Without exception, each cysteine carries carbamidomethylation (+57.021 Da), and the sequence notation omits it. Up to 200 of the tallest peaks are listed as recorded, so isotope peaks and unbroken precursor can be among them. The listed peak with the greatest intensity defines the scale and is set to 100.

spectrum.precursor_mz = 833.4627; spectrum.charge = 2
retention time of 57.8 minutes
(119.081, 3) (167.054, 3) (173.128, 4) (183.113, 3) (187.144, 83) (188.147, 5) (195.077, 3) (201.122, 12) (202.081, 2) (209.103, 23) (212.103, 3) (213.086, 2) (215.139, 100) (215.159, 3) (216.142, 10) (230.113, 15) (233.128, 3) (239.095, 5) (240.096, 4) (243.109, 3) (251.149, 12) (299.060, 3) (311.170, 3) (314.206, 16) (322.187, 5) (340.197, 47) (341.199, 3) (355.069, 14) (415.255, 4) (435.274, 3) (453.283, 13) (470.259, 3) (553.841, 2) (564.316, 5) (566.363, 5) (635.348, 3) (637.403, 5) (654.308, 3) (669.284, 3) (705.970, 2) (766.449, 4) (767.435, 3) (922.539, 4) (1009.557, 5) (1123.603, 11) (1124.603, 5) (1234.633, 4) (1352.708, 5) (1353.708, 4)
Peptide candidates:
  TLVTQNSGVEALIHAI | secure, 99%
Modifications: none
Formula: C73H124N20O24
Theoretical neutral mass: 1664.9097 Da
Precursor error: +0.7 ppm
Explained intensity: 85%
Ion assignments: int. VT-CO (173.128), int. VT-H2O (183.113), a2 (187.144), a2 13C (188.147), int. VT (201.122), int. NS (202.081), int. HA (209.103), int. TQ-H2O (212.103), b2 (215.139), b2 13C (216.142), int. TQ (230.113), int. QN (243.109), int. IH (251.149), b3 (314.206), y3-H2O (322.187), y3 (340.197), y3 13C (341.199), b4 (415.255), y4-H2O (435.274), y4 (453.283), y5 (566.363), y6 (637.403), y7 (766.449), y9 (922.539), y10 (1009.557), y11 (1123.603), y11 13C (1124.603), y12-NH3 (1234.633), y13 (1352.708), y13 13C (1353.708)

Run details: Origin (species): Homo sapiens. Sample details: material: lung tissue; clinical group: lung squamous cell carcinoma tumor; method: label-free LC-MS/MS, Q Exactive, basic reversed-phase fractionation; fraction: bRPLC fraction 01. Dissociation method: HCD.